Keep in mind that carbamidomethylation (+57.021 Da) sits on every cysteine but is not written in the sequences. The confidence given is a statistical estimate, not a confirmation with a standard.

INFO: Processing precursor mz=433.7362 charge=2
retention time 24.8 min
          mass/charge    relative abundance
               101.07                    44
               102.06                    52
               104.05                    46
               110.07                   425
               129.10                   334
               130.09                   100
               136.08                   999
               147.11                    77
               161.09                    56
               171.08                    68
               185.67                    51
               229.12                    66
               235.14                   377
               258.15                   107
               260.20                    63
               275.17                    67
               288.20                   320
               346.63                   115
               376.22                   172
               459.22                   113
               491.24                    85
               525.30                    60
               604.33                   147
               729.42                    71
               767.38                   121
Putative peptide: VYIDTQK
Chance of being right: 0.99
Modifications: none
Molecular formula: C39H63N9O13
Bonds covered: 6 of 6
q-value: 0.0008
Residues the ladder does not order: none
Identified fragments: Imm-Q = 101.07 | y1-H2O = 129.10 | y1-NH3 = 130.09 | Imm-Y = 136.08 | y1 = 147.11 | ID internal = 229.12 | a2 = 235.14 | y2-NH3 = 258.15 | y2 = 275.17 | b3 = 376.22 | b4 = 491.24 | y5 = 604.33 | y6 = 767.38

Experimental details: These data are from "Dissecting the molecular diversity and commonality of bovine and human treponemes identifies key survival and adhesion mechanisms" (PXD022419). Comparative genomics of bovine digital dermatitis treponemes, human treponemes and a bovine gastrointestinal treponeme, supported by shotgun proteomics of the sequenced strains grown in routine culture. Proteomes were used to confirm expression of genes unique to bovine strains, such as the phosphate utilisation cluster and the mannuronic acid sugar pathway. Conditions of this sample: material: cell pellet. Protease used: trypsin. The spectra were recorded on Q Exactive.